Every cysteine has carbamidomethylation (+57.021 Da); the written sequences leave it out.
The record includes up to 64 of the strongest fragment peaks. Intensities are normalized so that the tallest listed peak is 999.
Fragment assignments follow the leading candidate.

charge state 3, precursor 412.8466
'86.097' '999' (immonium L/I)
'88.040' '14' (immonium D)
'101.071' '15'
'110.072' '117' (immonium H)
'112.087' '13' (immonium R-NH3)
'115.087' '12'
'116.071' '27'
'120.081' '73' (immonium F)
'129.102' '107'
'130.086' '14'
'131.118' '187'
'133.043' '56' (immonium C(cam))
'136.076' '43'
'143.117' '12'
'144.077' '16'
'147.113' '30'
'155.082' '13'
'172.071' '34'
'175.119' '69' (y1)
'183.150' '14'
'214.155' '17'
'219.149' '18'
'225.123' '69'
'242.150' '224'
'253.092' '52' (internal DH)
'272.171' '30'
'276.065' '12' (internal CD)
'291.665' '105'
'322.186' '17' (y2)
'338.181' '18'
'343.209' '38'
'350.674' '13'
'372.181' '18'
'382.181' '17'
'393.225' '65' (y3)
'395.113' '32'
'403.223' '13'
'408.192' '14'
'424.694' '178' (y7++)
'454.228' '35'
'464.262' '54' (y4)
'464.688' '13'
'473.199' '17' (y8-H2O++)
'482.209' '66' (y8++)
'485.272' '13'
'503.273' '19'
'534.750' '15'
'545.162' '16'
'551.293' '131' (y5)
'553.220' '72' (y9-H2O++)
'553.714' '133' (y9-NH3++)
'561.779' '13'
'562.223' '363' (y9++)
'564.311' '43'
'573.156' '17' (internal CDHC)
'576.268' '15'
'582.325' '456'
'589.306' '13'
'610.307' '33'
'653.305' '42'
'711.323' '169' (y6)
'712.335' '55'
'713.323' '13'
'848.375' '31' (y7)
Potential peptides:
#1 ICDHCSAAFR	99%
Modifications: only the fixed ones; Calculated mass: 1235.5176 Da; Precursor error: +0.3 ppm; Explained intensity: 58%; Bond coverage: 9 of 9; Taxon: Homo sapiens; Measured neutral mass: 1235.518 Da; Stretches of unproven order: none

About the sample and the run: The origin of the sample is Homo sapiens. Sample details: strain: U2OS; extract: His10-SUMO-2 conjugate purification (denaturing). Fragmentation: HCD.